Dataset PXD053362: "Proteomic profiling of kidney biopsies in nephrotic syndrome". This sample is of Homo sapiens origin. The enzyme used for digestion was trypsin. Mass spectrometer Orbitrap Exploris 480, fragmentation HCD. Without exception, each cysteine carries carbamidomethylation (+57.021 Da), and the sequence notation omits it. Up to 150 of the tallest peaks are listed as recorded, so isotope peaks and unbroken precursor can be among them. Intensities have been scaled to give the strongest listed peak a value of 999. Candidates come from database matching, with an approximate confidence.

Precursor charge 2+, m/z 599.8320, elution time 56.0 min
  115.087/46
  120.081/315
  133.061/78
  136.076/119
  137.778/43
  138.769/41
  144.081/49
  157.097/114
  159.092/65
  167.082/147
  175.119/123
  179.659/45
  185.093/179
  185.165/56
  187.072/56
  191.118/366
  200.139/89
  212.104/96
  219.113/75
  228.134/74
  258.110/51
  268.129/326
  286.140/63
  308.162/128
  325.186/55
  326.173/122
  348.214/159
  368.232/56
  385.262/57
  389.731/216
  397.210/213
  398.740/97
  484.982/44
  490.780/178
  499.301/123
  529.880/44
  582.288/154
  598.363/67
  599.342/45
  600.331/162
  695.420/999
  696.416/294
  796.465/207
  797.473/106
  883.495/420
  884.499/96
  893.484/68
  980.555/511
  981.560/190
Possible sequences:
* AFPSTPVNPLR (prob. 99%)
Modified residues: none
Protein: Maltase-glucoamylase (MGAM, O43451)
Termini: one end was not made by the enzyme
Assignments:
- 695.420: y6
- 980.555: y9
- 883.495: y8
- 191.118: a2
- 268.129: internal PST-H2O
- 120.081: F immonium
- 389.731: y7-H2O++
- 796.465: y7
- 981.560: y9 isotope
- 185.093: internal PS
- 490.780: y9++
- 348.214: y6++
- 167.082: internal PS-H2O
- 499.301: y4
- 175.119: y1
- 157.097: internal PS-CO
- 797.473: y7 isotope
- 398.740: y7++
- 884.499: y8 isotope
- 212.104: internal NP
- 219.113: b2
- 286.140: internal PST
- 368.232: y3-NH3
- 325.186: internal NPL